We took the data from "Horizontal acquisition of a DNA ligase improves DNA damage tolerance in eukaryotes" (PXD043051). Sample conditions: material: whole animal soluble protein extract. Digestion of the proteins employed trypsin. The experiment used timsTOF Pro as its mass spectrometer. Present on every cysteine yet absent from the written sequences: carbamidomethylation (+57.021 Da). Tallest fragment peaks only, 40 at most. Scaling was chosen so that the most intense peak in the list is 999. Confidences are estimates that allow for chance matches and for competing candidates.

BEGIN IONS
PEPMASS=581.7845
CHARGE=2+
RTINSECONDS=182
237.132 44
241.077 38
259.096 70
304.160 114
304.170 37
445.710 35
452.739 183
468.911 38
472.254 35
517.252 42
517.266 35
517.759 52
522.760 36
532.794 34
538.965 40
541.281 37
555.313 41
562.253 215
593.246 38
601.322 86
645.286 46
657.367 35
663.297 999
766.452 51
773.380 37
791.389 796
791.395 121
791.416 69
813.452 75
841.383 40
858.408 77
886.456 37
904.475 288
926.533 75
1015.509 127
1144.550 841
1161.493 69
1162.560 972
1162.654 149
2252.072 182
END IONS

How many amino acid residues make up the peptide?
9 residues long.

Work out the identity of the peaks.
m/z 304.160: y(2)
m/z 562.253: y(4)
m/z 663.297: y(5)
m/z 791.389: y(6)
m/z 904.475: y(7)
m/z 452.739: y(7)^2
m/z 517.266: y(8)^2
m/z 259.096: b(2)
m/z 601.322: b(5)
m/z 645.286: y(5)-H2O
m/z 773.380: y(6)-H2O
m/z 886.456: y(7)-H2O
m/z 1015.509: y(8)-H2O
m/z 241.077: b(2)-H2O
m/z 841.383: b(7)-H2O
m/z 1162.560: parent

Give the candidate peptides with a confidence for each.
{"EEIKTEEER": 0.99}

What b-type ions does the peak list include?
b2 and b5.

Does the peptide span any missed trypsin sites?
missed=1; after K4.

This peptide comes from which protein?
Phosducin domain-containing protein (EDS130_LOCUS30308, A0A815D988, Adineta ricciae), residues 24 to 32; it is shared, with other genes numbering 1.